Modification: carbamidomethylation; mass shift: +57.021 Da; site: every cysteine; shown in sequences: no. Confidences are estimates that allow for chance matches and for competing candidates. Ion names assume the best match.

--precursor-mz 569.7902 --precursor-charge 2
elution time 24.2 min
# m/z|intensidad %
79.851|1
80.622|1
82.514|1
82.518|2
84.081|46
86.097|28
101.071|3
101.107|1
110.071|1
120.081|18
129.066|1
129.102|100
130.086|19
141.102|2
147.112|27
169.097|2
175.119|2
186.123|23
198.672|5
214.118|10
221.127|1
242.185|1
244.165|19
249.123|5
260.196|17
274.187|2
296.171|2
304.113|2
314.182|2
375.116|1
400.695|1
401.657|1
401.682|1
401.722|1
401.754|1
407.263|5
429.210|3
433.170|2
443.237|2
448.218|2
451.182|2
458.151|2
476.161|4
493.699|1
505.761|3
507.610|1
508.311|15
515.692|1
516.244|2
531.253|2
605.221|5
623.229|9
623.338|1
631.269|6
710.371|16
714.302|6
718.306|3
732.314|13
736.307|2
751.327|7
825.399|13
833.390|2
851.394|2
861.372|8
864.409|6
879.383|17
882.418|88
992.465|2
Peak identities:
y1	147.112
y2	260.196
y3	407.263
y4	508.311
y5	623.338
y6	710.371
y7	825.399
y8	882.418
y9²⁺	505.761
b2	129.066
b4	314.182
b5	429.210
b6	516.244
b7	631.269
b8	732.314
b9	879.383
b10	992.465
y1-H2O	129.102
y1-NH3	130.086
y2-H2O	242.185
y8-H2O	864.409
b4-H2O	296.171
b8-H2O	714.302
b9-H2O	861.372
a2	101.071
int. GK	186.123
int. TF-CO	221.127
int. TF	249.123
int. SDT	304.113
int. GDSD	375.116
int. SDTF	451.182
Imm-K-NH3	84.081
Imm-L/I	86.097
Imm-K	101.107
Imm-F	120.081
Candidate sequences:
* AGKGDSDTFIK, probability 99%
Observed mass: 1137.566 Da; Order not fixed by the main ion series: A1-G2

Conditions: The sample was taken from Schistosoma mansoni. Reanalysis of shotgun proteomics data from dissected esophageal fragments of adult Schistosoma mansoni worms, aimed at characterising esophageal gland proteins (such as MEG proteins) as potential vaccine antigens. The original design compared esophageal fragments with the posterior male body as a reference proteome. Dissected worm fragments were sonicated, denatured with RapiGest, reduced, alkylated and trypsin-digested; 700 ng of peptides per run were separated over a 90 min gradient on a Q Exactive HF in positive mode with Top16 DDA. The sample: material: esophageal fragment of adult worm; time: adult, 45 days after mouse infection. The peptides result from digestion with trypsin. Spectra were acquired on Q Exactive HF.